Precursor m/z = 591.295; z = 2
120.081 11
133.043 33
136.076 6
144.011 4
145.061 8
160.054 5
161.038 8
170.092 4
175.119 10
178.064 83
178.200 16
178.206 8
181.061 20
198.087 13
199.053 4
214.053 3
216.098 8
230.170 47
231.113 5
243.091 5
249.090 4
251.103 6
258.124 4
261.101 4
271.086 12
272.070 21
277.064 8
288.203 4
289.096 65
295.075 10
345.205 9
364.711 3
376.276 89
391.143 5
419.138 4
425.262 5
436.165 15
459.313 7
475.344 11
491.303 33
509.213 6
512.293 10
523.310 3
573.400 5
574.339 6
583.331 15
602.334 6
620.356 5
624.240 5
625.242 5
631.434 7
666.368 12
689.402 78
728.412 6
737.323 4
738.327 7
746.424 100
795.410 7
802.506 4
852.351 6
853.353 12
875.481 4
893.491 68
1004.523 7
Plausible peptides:
1) C(+57.02)QFGPTDK(+229.16), probability 0.99
PTMs: carbamidomethylation on C1 and a TMT 6/10/11-plex tag on K8
Calculated monoisotopic mass: 1180.5749 Da
Bonds covered: 5 of 7
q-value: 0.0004
Precursor neutral mass: 1180.575 Da
Order taken from the database: C1-Q2, P5-T6
Ions assigned: [(120.081, "Imm-F"), (133.043, "a1"), (230.170, "tag ion"), (261.101, "a2"), (271.086, "b2-H2O"), (272.070, "b2-NH3"), (289.096, "b2"), (345.205, "y4++"), (364.711, "y5-H2O++"), (376.276, "y1"), (419.138, "b3-NH3"), (436.165, "b3"), (491.303, "y2"), (574.339, "y3-H2O"), (689.402, "y4"), (728.412, "y5-H2O"), (746.424, "y5"), (875.481, "y6-H2O"), (893.491, "y6"), (1004.523, "y7-NH3")]

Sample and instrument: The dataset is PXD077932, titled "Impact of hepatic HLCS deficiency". This sample is of Mus musculus origin. The sample: run type: fraction series; material: liver; genotype: Hlcs floxed; time: 24 h fasted; tmt mix: eGFP-injected control and iCre-injected Hlcs liver knockout; fraction: 9. Digestion enzyme: trypsin. Fragmentation by HCD; spectra measured on Orbitrap Fusion Lumos.